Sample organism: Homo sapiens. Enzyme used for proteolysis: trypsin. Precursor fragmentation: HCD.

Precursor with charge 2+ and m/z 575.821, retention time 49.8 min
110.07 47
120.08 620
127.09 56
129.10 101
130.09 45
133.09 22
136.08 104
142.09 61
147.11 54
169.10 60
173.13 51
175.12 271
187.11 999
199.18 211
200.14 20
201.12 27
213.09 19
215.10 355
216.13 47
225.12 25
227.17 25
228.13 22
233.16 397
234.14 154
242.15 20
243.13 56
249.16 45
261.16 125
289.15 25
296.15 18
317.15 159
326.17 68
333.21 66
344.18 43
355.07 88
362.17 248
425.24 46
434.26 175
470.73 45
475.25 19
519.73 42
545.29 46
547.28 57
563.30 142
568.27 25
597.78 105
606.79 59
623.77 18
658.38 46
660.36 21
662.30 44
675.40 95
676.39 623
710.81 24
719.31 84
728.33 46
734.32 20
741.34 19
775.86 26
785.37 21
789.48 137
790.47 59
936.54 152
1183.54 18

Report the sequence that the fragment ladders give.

The uncharged mass of the precursor at m/z 575.821 (2+) is 1149.627 Da.

y ions: C-terminus first, starting mass water plus a proton (19.018):
y1 147.11: +128.09 = K
y2 234.14: +87.03 = S
y3 333.21: +99.07 = V
y4 434.26: +101.05 = T
y5 563.30: +129.04 = a gap consistent with E
y6 676.39: +113.09 = L/I
y8 936.54: +260.15 = a gap (could be F + L/I, in either order)
MH+ exceeds the last y ion by 214.09, corresponding to a gap (could be D + V, in either order)

Here is the b series, read from the N-terminus and starting from a proton (1.007):
b2 215.10: +214.09 = a gap (could be D + V, in either order)
b3 362.17: +147.07 = F
b4 475.25: +113.08 = L/I

These steps get as far as <214.09>FLL<129.04>TVSK, leaving the gaps open. Each L may be isoleucine.

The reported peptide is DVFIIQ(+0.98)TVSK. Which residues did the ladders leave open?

Gap 214.09 -> DV (214.095)
Gap 129.04 -> Q(+0.98) (129.043)
The whole peptide comes to 1149.628 Da, against 1149.627 measured.

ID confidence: 0.99
Marked peaks:
120.08,immonium F
129.10,y(1)-H2O
130.09,y(1)-NH3
147.11,y(1)
173.13,int. TV-CO
187.11,a(2)
199.18,int. II-CO
201.12,int. TV
215.10,b(2)
216.13,y(2)-H2O
227.17,int. II
233.16,int. FI-CO
234.14,y(2)
243.13,int. IQ(+0.98)
261.16,int. FI
326.17,int. IQ(+0.98)T-H2O
333.21,y(3)
344.18,int. IQ(+0.98)T
362.17,b(3)
434.26,y(4)
475.25,b(4)
545.29,y(5)-H2O
563.30,y(5)
658.38,y(6)-H2O
676.39,y(6)
936.54,y(8)